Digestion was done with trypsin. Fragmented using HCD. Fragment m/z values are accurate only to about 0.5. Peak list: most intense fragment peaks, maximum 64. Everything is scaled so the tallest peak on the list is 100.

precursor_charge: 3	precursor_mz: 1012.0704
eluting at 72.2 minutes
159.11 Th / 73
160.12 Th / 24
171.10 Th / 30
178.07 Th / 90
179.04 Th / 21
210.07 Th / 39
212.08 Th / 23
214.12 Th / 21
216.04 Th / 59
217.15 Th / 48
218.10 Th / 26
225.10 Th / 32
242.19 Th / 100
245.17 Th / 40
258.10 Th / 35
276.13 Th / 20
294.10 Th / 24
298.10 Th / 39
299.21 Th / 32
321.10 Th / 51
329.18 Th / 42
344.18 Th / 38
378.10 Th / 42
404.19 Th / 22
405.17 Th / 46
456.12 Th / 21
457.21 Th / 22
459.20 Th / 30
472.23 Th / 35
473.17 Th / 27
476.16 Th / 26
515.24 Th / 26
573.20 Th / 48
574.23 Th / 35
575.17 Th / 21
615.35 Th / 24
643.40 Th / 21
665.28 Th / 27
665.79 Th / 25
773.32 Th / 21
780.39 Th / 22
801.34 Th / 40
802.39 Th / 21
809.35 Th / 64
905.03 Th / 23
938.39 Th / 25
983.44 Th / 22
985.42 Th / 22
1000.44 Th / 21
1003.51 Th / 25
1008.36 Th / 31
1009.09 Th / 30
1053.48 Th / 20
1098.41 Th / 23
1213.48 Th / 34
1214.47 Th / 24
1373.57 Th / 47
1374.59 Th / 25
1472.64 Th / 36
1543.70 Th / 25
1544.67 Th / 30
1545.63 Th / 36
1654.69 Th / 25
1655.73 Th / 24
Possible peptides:
1) LQSGAWGC[Carbamidomethyl]C[Carbamidomethyl]PFVQAVC[Carbamidomethyl]C[Carbamidomethyl]EDHVHC[Carbamidomethyl]C[Carbamidomethyl]P (prob. 99%)
Modifications: carbamidomethylation on C8, carbamidomethylation on C9, carbamidomethylation on C16, carbamidomethylation on C17, carbamidomethylation on C23 and carbamidomethylation on C24 | Chemical formula: C125H184N38O39S6 | Calculated monoisotopic mass: 3033.1907 Da | Mass error: -0.4 ppm | Bond coverage: 13 of 24 | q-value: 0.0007 | Precursor neutral mass: 3033.189 Da | Termini: one end was not made by the enzyme
Annotation:
imm(W)	159.11
a2	214.12
b2	242.19
y2-18	258.10
y2	276.13
b3	329.18
y6^2	405.17
b5	457.21
y12^3	515.24
y4	573.20
a6	615.35
b6	643.40
y6	809.35
y16^2	1008.36
y8	1053.48
y9	1213.48
y9 isotope	1214.47
y10	1373.57
y10 isotope	1374.59
y11	1472.64
y12	1543.70
b14-18	1544.67